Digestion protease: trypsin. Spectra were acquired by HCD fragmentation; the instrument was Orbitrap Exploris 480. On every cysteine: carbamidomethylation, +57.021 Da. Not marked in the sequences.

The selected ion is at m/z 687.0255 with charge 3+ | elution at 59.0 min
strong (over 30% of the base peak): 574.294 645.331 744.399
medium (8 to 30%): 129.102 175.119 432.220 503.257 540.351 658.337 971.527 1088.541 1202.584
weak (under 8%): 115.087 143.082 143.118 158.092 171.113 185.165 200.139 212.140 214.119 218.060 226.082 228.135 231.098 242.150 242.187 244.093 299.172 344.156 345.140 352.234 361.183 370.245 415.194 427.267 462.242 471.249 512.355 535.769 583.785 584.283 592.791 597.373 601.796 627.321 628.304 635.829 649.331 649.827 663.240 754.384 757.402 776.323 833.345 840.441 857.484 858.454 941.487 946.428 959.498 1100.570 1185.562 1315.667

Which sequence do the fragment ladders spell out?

The 3+ precursor ion, m/z 687.0255, has neutral mass 2058.055 Da.

y ladder, starting at 19.018 for water plus a proton, read from the C-terminus:
y1 175.119: +156.101 = R
y? 361.183: +186.064 = possibly W, or A + D, or E + G (order not shown)
y? 432.220: +71.037 = A
y? 503.257: +71.037 = A
y? 574.294: +71.037 = A
y? 645.331: +71.037 = A
y? 744.399: +99.068 = V
y? 857.484: +113.085 = L/I
y? 971.527: +114.043 = N
y? 1100.570: +129.043 = E
Spacing between the final y ion and MH+: 958.49 = a gap (residues unknown)

b ions read from the N-terminal end; the starting point is a proton (1.007):
b2 242.187: +241.180 = possibly K + L/I (order not shown)
b3 370.245: +128.058 = Q
b4 427.267: +57.022 = G
b5 540.351: +113.084 = L/I
b6 597.373: +57.022 = G
b7 757.402: +160.029 = C(+57.02)
b8 858.454: +101.052 = T
b9 959.498: +101.044 = T
b10 1088.541: +129.043 = E
b11 1202.584: +114.043 = N
b12 1315.667: +113.083 = L/I

Combined: {241.180}QGLGCTTENLVAAAA{186.064}R. These steps give only the mass of each gap. Leu and Ile weigh the same, so both are written L.

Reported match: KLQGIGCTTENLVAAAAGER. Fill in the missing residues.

- KL: calculated 241.179, observed 241.180
- GE: calculated 186.064, observed 186.064
Whole peptide: calculated 2058.053 Da, measured 2058.055.

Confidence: 99%
Identified fragments: y1 at 175.119, y3 at 361.183, y4 at 432.220, y5 at 503.257, y6 at 574.294, y7 at 645.331, y8 at 744.399, y9 at 857.484, y10 at 971.527, y11 at 1100.570, b2 at 242.187, b3 at 370.245, b4 at 427.267, b5 at 540.351, b6 at 597.373, b7 at 757.402, b8 at 858.454, b9 at 959.498, b10 at 1088.541, b11 at 1202.584, b11 2+ at 601.796, b12 at 1315.667, b12 2+ at 658.337, y1-NH3 at 158.092, y3-NH3 at 344.156, y4-NH3 at 415.194, y7-H2O at 627.321, y7-NH3 at 628.304, b3-H2O at 352.234, b8-H2O at 840.441, b9-H2O at 941.487, b9-H2O 2+ at 471.249, b10-H2O 2+ at 535.769, b11-NH3 at 1185.562, b11-H2O 2+ at 592.791, b12-H2O 2+ at 649.331, b12-NH3 2+ at 649.827, a5 at 512.355, int(AA-CO) at 115.087, int(AA) at 143.082, int(GI-CO) at 143.118, int(GI) at 171.113, int(NL-CO) at 200.139, int(AAA) at 214.119, int(GC) at 218.060, int(EN-H2O) at 226.082, int(NL) at 228.135, int(TE) at 231.098, int(LQ) at 242.150, int(EN) at 244.093, int(LQG) at 299.172, int(TEN) at 345.140